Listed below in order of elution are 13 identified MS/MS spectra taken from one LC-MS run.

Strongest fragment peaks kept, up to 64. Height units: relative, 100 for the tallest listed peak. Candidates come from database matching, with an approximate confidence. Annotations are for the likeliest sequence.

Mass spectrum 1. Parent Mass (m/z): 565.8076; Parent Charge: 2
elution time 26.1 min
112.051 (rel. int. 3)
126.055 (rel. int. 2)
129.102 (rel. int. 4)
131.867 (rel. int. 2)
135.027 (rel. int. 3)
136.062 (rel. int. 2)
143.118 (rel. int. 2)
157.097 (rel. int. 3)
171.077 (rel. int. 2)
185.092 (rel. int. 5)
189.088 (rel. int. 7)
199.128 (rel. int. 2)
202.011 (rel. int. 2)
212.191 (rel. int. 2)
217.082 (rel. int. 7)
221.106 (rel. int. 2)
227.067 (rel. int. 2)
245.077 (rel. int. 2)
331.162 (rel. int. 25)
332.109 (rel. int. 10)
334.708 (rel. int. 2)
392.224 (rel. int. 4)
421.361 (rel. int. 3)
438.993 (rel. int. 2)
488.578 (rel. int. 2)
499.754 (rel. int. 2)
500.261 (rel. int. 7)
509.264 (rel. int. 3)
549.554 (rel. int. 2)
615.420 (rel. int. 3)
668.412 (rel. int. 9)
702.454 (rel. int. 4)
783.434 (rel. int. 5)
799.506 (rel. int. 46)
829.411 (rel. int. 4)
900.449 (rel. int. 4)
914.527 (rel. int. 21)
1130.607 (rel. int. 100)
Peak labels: 615.420 (y6+), 702.454 (y7+), 799.506 (y8+), 914.527 (y9+), 217.082 (b2+), 332.109 (b3+), 829.411 (b8+), 900.449 (b9+), 500.261 (b10++), 189.088 (a2+), 1130.607 (parent+)
Candidate sequences:
1) SEDPSGKKAVL | high, 99%
Mass error: +2.4 ppm; Matched intensity: 68%; Bonds covered: 7 of 10

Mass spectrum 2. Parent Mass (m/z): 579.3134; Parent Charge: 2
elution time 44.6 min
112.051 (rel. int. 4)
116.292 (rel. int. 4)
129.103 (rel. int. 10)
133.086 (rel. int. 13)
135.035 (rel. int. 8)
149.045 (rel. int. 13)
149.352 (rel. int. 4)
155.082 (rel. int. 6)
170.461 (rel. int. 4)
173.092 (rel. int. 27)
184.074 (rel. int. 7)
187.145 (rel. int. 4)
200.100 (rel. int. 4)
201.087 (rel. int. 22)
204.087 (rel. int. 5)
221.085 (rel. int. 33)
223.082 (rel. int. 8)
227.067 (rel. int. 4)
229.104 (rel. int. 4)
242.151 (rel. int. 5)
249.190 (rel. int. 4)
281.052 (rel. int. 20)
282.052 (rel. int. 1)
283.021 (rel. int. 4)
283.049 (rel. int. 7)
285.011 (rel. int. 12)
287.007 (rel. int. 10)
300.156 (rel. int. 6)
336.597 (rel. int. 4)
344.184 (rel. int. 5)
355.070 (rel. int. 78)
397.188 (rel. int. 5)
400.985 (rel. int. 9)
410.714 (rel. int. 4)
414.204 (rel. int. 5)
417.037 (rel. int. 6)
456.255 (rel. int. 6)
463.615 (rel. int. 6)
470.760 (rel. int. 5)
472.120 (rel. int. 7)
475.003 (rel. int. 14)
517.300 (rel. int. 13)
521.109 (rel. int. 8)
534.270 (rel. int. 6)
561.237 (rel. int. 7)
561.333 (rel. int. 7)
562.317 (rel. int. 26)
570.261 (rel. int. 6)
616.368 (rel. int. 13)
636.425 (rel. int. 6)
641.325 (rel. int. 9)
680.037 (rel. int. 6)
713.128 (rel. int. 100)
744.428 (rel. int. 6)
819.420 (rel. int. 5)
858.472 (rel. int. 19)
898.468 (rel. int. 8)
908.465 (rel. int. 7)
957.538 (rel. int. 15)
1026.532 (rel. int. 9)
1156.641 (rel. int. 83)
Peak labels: 517.300 (y4+), 616.368 (y5+), 744.428 (y6+), 858.472 (y7+), 957.538 (y8+), 201.087 (b2+), 300.156 (b3+), 414.204 (b4+), 641.325 (b6+), 898.468 (b8+), 1026.532 (b9+), 242.151 (y2-H2O+), 470.760 (y8-NH3++), 173.092 (a2+)
Candidate sequences:
1) AEVNQVKEQL | high, 99%
Mass error: +3.0 ppm; Matched intensity: 21%; Bonds covered: 7 of 9

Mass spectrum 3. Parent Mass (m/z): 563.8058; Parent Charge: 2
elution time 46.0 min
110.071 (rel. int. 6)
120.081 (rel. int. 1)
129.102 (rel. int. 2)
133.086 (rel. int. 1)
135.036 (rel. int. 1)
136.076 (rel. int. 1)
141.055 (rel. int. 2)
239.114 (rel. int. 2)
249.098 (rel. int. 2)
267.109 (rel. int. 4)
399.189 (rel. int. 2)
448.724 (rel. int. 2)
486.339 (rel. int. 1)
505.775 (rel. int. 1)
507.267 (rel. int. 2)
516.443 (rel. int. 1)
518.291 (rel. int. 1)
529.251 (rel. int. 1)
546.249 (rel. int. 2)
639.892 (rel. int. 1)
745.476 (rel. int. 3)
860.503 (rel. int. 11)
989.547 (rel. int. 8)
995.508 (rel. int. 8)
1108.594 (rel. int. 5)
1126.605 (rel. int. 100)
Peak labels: 486.339 (y4+), 745.476 (y6+), 860.503 (y7+), 989.547 (y8+), 267.109 (b2+), 399.189 (b6++), 448.724 (b7++), 995.508 (b8+), 249.098 (b2-H2O+), 239.114 (a2+), 1126.605 (parent+), 110.071 (imm. H)
Candidate sequences:
1) HEDKMRVVL | high, 99%
Mass error: +0.5 ppm; Matched intensity: 87%; Bonds covered: 7 of 8

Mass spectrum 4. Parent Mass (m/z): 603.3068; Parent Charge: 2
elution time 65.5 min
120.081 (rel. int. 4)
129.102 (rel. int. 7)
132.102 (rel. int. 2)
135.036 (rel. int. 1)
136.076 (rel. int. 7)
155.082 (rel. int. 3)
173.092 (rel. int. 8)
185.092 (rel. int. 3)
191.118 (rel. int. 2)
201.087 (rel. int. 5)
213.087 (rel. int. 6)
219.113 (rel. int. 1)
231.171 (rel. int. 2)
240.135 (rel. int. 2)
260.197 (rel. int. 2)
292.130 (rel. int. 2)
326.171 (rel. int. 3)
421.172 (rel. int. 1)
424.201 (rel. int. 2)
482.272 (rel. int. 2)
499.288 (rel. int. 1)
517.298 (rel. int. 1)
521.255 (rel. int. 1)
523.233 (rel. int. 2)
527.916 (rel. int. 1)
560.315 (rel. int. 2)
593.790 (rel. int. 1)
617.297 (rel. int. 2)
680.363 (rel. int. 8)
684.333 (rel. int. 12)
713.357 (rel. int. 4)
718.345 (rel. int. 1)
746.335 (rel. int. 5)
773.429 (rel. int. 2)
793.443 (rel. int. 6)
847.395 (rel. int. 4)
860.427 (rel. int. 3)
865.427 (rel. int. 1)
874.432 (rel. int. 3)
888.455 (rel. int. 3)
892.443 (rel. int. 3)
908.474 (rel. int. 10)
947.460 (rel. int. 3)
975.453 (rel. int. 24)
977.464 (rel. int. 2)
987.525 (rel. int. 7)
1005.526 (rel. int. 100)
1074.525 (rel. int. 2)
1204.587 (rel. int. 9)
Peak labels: 132.102 (y1+), 260.197 (y2+), 517.298 (y4+), 680.363 (y5+), 793.443 (y6+), 908.474 (y7+), 1005.526 (y8+), 201.087 (b2+), 499.288 (y4-H2O+), 987.525 (y8-H2O+), 173.092 (a2+), 185.092 (internal-PD-CO), 213.087 (internal-PD), 292.130 (internal-YQ), 326.171 (internal-PDI), 421.172 (internal-YQE), 617.297 (internal-PDIYQ), 746.335 (internal-PDIYQE), 136.076 (imm. Y)
Candidate sequences:
1) AEPDIYQEKL | high, 99%
Mass error: +1.2 ppm; Matched intensity: 61%; Bonds covered: 7 of 9

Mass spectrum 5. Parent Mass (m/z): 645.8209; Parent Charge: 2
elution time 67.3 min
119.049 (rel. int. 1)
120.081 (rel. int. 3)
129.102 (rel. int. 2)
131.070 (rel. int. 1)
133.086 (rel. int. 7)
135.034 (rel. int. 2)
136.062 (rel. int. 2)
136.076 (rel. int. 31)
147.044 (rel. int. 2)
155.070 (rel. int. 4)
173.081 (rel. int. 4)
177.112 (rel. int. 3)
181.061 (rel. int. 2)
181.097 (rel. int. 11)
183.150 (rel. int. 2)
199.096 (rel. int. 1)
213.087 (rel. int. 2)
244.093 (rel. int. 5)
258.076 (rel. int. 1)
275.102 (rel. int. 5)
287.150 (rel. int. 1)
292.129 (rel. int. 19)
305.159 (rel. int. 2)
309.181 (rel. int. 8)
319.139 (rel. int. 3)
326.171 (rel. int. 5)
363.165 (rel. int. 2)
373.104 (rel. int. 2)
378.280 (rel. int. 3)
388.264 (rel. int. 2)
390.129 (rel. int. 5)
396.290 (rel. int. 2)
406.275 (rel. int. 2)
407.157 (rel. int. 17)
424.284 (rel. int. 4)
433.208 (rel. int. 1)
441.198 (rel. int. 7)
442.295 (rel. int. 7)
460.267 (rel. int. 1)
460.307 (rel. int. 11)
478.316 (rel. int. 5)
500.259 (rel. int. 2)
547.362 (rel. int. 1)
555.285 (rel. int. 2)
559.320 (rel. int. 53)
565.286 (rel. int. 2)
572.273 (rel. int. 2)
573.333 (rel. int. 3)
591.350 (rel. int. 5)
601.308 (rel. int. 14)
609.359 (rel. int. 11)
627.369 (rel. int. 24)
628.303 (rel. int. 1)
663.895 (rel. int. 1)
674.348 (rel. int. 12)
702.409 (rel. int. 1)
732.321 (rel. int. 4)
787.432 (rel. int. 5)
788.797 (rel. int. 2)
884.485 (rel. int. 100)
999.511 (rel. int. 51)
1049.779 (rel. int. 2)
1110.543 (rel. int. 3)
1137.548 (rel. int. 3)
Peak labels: 559.320 (y5+), 674.348 (y6+), 787.432 (y7+), 884.485 (y8+), 999.511 (y9+), 500.259 (y9++), 292.129 (b2+), 407.157 (b3+), 732.321 (b6+), 1110.543 (y10-NH3+), 555.285 (y10-H2O++), 275.102 (b2-NH3+), 390.129 (b3-NH3+), 213.087 (internal-DP), 244.093 (internal-QD), 326.171 (internal-DPL), 441.198 (internal-DPLD), 136.076 (imm. Y)
Candidate sequences:
1) YQDPLDPTRSV | high, 99%
Mass error: +1.6 ppm; Matched intensity: 65%; Bonds covered: 5 of 10

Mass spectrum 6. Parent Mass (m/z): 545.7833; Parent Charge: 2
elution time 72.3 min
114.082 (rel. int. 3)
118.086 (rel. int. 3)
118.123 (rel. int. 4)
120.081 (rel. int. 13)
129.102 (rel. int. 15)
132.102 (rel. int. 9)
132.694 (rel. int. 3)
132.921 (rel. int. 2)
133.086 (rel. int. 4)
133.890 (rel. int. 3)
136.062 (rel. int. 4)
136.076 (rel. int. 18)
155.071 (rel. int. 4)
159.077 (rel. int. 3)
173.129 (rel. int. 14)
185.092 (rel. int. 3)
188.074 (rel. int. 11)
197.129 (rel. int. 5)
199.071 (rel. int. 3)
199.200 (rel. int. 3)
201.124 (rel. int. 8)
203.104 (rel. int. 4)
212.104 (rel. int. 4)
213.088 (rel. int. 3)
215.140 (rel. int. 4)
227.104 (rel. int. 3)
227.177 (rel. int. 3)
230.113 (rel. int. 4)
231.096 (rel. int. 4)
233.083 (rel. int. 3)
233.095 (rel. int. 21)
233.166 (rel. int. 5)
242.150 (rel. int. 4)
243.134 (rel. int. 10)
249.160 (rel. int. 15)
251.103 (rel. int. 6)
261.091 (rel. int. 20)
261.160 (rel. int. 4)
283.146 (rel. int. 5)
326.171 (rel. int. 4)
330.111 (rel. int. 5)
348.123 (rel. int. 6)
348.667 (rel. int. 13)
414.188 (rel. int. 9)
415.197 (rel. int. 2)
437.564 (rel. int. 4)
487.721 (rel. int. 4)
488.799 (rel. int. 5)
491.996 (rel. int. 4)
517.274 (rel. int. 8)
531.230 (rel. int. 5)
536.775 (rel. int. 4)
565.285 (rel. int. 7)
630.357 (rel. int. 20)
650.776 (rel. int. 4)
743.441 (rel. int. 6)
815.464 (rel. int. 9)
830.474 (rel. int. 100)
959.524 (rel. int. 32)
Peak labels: 132.102 (y1+), 517.274 (y4+), 630.357 (y5+), 743.441 (y6+), 830.474 (y7+), 959.524 (y8+), 261.091 (b2+), 348.123 (b3+), 330.111 (b3-H2O+), 233.095 (a2+), 536.775 (parent-H2O++), 173.129 (internal-SI-CO), 201.124 (internal-SI), 227.177 (internal-II)
Candidate sequences:
1) MESIIRNDL | high, 99%
Mass error: +2.9 ppm; Matched intensity: 50%; Bonds covered: 6 of 8

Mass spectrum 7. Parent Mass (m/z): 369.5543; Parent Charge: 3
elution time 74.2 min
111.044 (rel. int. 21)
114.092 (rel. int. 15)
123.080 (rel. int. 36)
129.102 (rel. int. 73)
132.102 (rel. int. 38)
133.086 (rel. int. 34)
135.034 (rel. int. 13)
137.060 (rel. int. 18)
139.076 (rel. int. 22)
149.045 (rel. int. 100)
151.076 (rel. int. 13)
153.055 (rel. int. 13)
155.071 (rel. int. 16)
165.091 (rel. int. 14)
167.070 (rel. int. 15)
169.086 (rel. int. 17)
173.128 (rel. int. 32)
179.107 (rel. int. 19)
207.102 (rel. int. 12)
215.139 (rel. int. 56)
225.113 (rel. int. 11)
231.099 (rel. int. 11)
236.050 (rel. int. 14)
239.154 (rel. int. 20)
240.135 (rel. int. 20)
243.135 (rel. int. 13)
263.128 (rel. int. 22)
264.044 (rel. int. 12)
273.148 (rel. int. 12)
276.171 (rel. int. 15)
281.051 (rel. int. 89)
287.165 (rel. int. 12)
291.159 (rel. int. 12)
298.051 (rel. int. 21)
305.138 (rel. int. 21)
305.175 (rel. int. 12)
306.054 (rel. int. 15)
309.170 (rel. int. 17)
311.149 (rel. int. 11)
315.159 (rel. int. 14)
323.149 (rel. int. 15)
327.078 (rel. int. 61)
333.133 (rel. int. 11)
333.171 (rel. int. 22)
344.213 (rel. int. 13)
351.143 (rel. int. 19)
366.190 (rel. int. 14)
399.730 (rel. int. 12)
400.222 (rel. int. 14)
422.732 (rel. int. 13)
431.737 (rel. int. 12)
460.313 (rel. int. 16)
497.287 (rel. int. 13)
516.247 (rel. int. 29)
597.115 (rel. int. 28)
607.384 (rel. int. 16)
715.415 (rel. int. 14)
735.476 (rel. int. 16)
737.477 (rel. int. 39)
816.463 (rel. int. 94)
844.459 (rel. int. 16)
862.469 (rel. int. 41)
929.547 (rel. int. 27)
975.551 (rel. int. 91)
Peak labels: 132.102 (y1+), 460.313 (y4+), 607.384 (y5+), 735.476 (y6+), 497.287 (y8++), 243.135 (b2+), 862.469 (b7+), 431.737 (b7++), 975.551 (b8+), 114.092 (y1-H2O+), 844.459 (b7-H2O+), 422.732 (b7-H2O++), 215.139 (a2+)
Candidate sequences:
1) LEEKFKSLL | high, 99%
Mass error: +2.5 ppm; Matched intensity: 22%; Bonds covered: 7 of 8

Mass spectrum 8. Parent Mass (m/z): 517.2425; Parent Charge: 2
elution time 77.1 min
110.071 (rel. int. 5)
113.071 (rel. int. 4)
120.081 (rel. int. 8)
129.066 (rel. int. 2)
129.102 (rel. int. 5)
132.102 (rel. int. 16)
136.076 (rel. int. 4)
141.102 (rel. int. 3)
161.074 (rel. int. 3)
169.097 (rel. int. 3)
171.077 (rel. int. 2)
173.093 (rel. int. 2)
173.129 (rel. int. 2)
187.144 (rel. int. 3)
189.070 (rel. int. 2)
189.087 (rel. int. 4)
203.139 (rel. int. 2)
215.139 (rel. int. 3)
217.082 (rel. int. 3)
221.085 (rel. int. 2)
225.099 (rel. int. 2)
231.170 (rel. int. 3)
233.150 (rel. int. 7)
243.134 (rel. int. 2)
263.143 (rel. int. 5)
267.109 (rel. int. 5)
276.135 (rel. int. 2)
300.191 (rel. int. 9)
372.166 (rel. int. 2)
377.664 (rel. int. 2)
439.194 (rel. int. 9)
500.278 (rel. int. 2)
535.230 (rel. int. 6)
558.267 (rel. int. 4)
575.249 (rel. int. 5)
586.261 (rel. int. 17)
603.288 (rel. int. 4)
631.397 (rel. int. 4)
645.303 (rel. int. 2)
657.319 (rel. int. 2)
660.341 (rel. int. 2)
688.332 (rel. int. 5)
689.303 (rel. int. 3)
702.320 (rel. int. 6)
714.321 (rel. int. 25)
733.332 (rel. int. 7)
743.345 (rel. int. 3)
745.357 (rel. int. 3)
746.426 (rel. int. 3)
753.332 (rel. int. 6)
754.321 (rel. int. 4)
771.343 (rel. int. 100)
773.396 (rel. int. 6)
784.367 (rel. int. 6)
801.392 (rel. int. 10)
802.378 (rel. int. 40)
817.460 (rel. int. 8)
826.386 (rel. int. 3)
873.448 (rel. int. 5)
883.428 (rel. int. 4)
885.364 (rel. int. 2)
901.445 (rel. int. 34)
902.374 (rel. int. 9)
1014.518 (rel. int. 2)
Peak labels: 132.102 (y1+), 263.143 (y2+), 267.109 (b2+), 439.194 (b4+), 586.261 (b5+), 714.321 (b6+), 771.343 (b7+), 753.332 (b7-H2O+), 754.321 (b7-NH3+), 377.664 (b7-NH3++), 885.364 (b8-NH3+), 558.267 (a5+), 743.345 (a7+), 161.074 (internal-GM-CO), 173.093 (internal-TA), 189.070 (internal-GM), 276.135 (internal-FQ), 110.071 (imm. H), 120.081 (imm. F)
Candidate sequences:
1) HETAFQGML | high, 99%
Mass error: +0.6 ppm; Matched intensity: 47%; Bonds covered: 6 of 8

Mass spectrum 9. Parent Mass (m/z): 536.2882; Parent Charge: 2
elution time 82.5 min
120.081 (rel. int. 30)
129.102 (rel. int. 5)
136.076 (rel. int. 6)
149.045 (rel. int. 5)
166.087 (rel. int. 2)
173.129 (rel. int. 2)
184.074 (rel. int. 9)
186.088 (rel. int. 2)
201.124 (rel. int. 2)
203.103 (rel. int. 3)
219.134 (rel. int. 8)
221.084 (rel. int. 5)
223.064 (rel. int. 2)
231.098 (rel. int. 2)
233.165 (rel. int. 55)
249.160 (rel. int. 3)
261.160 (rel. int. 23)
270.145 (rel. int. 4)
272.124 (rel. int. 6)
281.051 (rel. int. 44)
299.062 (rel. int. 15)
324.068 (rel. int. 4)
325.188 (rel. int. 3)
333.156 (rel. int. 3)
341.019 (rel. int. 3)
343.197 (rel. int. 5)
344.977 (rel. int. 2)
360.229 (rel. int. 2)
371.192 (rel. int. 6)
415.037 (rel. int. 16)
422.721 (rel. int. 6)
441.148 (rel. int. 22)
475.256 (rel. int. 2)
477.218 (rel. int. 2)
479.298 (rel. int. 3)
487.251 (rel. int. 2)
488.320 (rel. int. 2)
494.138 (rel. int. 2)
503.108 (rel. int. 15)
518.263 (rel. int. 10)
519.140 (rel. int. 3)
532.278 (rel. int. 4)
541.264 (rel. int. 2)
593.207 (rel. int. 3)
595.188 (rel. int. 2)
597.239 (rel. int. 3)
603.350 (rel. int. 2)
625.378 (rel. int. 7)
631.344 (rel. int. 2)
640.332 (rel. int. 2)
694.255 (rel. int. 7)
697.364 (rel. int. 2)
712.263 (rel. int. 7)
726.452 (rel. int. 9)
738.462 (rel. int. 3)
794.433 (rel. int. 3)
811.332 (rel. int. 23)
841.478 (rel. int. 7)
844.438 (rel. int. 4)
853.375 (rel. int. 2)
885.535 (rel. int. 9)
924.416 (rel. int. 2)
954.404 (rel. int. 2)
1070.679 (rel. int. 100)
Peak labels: 726.452 (y6+), 841.478 (y7+), 231.098 (b2+), 203.103 (a2+)
Candidate sequences:
1) TEDPLEVRI | fairly high, 85%
2) anything else | very low, 15%
Mass error: +1.0 ppm; Matched intensity: 4%; Bonds covered: 2 of 8

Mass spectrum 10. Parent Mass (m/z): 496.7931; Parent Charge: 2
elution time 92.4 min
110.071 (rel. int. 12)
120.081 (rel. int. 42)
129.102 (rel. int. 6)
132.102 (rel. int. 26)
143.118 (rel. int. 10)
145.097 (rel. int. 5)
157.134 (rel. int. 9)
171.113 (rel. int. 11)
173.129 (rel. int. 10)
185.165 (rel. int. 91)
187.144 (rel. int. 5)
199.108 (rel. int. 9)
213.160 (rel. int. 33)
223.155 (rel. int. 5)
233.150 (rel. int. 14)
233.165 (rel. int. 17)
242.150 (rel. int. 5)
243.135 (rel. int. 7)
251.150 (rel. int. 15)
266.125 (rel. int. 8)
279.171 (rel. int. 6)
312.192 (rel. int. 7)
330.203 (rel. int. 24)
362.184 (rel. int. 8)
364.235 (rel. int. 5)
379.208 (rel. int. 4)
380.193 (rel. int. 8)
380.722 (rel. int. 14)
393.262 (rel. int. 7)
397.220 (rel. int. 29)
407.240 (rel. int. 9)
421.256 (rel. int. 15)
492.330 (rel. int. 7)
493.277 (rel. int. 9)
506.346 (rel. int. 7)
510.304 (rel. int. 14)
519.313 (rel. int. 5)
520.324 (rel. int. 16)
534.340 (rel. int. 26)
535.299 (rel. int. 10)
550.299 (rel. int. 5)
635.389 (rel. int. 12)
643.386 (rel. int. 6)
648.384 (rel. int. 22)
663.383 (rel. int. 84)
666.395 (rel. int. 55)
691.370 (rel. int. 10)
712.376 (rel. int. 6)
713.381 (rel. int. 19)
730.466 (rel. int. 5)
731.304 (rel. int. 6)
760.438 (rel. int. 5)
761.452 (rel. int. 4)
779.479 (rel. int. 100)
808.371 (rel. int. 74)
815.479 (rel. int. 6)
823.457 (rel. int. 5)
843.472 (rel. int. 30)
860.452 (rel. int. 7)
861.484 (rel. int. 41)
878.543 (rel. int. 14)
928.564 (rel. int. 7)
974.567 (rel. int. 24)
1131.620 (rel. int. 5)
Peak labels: 132.102 (y1+), 233.150 (y2+), 330.203 (y3+), 171.113 (b2+), 421.256 (b4+), 534.340 (b5+), 663.383 (b6+), 760.438 (b7+), 380.722 (b7++), 861.484 (b8+), 312.192 (y3-H2O+), 843.472 (b8-H2O+), 143.118 (a2+), 393.262 (a4+), 506.346 (a5+), 635.389 (a6+), 362.184 (internal-HLE-H2O), 364.235 (internal-LLH), 380.193 (internal-HLE), 493.277 (internal-LHLE), 110.071 (imm. H)
Candidate sequences:
1) GLLHLEPTL | high, 99%
Mass error: +1.4 ppm; Matched intensity: 33%; Bonds covered: 6 of 8

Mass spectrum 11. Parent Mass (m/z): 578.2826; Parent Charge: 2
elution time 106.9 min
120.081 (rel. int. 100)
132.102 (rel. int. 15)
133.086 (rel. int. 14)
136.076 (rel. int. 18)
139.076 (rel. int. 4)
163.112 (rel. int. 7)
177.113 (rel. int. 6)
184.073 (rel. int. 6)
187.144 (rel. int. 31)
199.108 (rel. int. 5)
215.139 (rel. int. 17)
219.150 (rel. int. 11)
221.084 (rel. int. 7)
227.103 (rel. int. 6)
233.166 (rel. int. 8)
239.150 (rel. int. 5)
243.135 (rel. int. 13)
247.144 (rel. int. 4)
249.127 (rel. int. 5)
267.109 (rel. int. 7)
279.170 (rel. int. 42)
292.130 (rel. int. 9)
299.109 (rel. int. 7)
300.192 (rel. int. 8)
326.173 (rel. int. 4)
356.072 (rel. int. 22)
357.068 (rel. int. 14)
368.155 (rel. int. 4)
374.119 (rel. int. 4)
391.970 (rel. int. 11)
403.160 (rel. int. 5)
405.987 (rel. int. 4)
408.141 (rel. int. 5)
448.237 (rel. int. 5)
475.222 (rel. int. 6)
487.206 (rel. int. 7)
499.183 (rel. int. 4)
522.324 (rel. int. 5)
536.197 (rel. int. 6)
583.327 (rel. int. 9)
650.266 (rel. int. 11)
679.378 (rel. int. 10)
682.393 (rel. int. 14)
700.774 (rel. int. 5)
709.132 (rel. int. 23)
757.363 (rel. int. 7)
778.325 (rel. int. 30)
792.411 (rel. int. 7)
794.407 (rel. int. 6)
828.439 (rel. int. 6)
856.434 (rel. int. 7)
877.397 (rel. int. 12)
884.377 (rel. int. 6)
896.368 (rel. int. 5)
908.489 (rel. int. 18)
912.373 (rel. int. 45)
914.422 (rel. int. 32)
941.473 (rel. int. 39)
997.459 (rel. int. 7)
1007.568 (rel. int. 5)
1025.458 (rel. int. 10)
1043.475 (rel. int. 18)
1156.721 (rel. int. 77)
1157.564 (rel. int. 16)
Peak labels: 132.102 (y1+), 279.170 (y2+), 243.135 (b2+), 487.206 (b4+), 650.266 (b5+), 778.325 (b6+), 877.397 (b7+), 1025.458 (y8-NH3+), 215.139 (a2+), 374.119 (internal-EDE), 408.141 (internal-DEY), 536.197 (internal-DEYQ), 120.081 (imm. F), 136.076 (imm. Y)
Candidate sequences:
1) IEDEYQVFL | high, 99%
Mass error: +0.9 ppm; Matched intensity: 33%; Bonds covered: 6 of 8

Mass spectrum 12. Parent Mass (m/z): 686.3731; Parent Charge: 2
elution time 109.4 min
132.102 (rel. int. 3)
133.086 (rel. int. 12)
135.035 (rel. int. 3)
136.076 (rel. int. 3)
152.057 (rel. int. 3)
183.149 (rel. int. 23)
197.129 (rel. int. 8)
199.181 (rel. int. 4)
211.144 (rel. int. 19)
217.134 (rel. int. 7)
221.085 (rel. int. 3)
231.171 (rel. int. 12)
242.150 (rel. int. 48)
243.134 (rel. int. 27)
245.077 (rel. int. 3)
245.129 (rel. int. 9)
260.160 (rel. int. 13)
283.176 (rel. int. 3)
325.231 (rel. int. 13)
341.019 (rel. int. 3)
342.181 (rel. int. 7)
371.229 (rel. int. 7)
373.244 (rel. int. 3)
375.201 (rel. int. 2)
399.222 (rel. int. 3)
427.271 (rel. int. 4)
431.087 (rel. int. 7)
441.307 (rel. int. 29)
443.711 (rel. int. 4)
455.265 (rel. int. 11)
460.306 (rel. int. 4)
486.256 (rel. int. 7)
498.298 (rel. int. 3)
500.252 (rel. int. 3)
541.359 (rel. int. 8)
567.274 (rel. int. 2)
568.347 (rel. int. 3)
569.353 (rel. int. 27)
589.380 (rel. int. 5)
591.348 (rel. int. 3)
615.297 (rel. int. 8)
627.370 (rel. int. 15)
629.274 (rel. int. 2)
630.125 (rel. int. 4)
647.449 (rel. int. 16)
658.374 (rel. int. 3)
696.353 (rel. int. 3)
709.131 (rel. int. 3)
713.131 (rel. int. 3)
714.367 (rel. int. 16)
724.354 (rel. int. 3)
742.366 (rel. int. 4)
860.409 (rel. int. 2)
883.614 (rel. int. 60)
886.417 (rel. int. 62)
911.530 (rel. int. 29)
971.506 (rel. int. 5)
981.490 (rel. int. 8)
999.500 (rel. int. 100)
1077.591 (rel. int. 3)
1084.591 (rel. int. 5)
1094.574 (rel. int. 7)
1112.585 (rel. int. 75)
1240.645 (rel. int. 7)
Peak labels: 132.102 (y1+), 260.160 (y2+), 373.244 (y3+), 658.374 (y6+), 371.229 (b3+), 486.256 (b4+), 615.297 (b5+), 714.367 (b6+), 886.417 (b8+), 443.711 (b8++), 999.500 (b9+), 500.252 (b9++), 1112.585 (b10+), 1240.645 (b11+), 242.150 (y2-H2O+), 243.134 (y2-NH3+), 696.353 (b6-H2O+), 981.490 (b9-H2O+), 1094.574 (b10-H2O+), 971.506 (a9+), 1084.591 (a10+), 245.077 (internal-DE), 399.222 (internal-GDLL)
Candidate sequences:
1) KEIDEVGDLLQL | high, 99%
Mass error: +1.7 ppm; Matched intensity: 52%; Bonds covered: 8 of 11

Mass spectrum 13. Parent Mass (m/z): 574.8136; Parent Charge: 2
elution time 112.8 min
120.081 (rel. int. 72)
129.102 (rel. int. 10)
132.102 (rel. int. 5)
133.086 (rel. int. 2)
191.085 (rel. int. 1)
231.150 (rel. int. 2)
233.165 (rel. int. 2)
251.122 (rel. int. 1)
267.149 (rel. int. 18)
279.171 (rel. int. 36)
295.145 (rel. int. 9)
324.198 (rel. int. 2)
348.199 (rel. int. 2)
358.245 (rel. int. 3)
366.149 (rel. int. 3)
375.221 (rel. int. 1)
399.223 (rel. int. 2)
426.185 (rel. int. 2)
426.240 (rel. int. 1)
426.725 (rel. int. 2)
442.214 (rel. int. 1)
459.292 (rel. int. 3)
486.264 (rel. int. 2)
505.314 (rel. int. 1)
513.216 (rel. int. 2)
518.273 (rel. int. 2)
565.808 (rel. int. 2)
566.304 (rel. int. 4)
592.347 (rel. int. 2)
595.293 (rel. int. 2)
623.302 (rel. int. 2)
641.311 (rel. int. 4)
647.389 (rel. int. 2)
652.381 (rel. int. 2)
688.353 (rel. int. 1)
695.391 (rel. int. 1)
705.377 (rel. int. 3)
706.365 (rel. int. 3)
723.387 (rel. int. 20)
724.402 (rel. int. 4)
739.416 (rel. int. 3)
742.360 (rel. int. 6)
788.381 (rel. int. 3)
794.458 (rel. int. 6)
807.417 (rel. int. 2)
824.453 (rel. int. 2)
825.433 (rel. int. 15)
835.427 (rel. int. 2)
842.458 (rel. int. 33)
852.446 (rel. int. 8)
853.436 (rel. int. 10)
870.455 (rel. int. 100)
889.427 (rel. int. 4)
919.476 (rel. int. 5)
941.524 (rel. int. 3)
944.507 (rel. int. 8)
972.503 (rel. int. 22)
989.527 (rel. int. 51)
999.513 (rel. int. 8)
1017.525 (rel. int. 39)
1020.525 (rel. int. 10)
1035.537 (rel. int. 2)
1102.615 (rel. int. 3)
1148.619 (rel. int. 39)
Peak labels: 132.102 (y1+), 279.171 (y2+), 426.240 (y3+), 919.476 (y7+), 1020.525 (y8+), 358.245 (b3+), 723.387 (b6+), 870.455 (b7+), 1017.525 (b8+), 705.377 (b6-H2O+), 706.365 (b6-NH3+), 852.446 (b7-H2O+), 853.436 (b7-NH3+), 426.725 (b7-H2O++), 999.513 (b8-H2O+), 695.391 (a6+), 842.458 (a7+), 989.527 (a8+), 565.808 (parent-H2O++), 566.304 (parent-NH3++), 1148.619 (parent+), 267.149 (internal-FF-CO), 295.145 (internal-FF), 366.149 (internal-SMF), 426.185 (internal-MFF), 442.214 (internal-FFF), 513.216 (internal-SMFF), 120.081 (imm. F)
Candidate sequences:
1) KTKSMFFFL | high, 99%
Mass error: +2.3 ppm; Matched intensity: 78%; Bonds covered: 6 of 8

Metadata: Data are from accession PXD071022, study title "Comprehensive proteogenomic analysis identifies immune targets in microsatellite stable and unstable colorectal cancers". The material is from Homo sapiens. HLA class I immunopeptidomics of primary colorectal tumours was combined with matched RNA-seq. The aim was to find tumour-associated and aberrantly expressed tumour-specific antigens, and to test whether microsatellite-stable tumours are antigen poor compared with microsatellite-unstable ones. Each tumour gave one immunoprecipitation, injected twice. Sample details: material: primary tumor tissue (colon); clinical group: colorectal adenocarcinoma; extract: HLA class I peptides (W6/32 immunoprecipitation). No digest: the peptides were measured without adding a protease. The spectra were recorded on Orbitrap Ascend.